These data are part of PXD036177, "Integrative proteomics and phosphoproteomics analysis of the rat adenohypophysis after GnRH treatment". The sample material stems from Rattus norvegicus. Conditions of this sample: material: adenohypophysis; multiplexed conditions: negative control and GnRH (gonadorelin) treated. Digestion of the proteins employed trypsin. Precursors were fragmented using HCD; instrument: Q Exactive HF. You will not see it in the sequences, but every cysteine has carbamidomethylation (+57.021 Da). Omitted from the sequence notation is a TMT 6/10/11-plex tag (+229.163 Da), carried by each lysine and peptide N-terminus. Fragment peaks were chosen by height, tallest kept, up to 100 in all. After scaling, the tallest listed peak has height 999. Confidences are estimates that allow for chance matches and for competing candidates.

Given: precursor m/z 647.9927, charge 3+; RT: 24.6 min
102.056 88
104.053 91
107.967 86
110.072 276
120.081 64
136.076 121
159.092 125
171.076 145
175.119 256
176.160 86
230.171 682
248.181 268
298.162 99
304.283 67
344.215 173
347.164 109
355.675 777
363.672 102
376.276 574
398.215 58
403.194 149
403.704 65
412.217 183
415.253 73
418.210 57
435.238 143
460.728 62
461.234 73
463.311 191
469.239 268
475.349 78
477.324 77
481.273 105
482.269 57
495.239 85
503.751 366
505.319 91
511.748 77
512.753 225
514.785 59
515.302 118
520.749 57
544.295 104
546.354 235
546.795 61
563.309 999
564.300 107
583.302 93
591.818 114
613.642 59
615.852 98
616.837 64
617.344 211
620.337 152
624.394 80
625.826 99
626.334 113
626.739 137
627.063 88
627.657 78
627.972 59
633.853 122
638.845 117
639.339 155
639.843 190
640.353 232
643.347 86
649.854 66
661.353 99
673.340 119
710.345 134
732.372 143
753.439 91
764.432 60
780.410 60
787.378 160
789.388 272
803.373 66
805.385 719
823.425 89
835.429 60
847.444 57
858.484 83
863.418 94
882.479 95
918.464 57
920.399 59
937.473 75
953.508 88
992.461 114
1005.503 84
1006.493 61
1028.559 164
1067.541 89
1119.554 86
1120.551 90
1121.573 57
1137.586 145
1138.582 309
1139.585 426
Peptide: NHNDLNSLP(+15.99)QEPYR (prob. 90%)
Modified residues: oxidation on P9
Elemental formula: C80[13C]4H129N24[15N]O28
Theoretical neutral mass: 1940.9543 Da
Precursor mass error: +1.0 ppm
Intensity explained: 40%
Cleavages seen: 11 of 13
Protein match: Lysosomal alpha-glucosidase (Gaa, Q6P7A9)
Neutral mass: 1940.956 Da
Residues the ladder does not order: Q10-E11, P12-Y13
Interpreted peaks: 175.119 = y1 +R; 435.238 = y3 +PY; 805.385 = y6 +P(+15.99)QE; 403.194 = y6(2+); 918.464 = y7 +L; 1005.503 = y8 +S; 1119.554 = y9 +N; 344.215 = b1 +N; 481.273 = b2 +H; 298.162 = b3(2+) +N; 710.345 = b4 +D; 355.675 = b4(2+); 823.425 = b5 +L; 412.217 = b5(2+); 937.473 = b6 +N; 469.239 = b6(2+); 512.753 = b7(2+) +S; 1137.586 = b8 +L; 625.826 = b9(2+) +P(+15.99); 418.210 = y3-NH3; 787.378 = y6-H2O; 347.164 = b4-NH3(2+); 403.704 = b5-NH3(2+); 460.728 = b6-NH3(2+); 1006.493 = b7-H2O; 503.751 = b7-H2O(2+); 1120.551 = b8-NH3; 102.056 = imm(E); 110.072 = imm(H); 136.076 = imm(Y); 230.171 = whole tag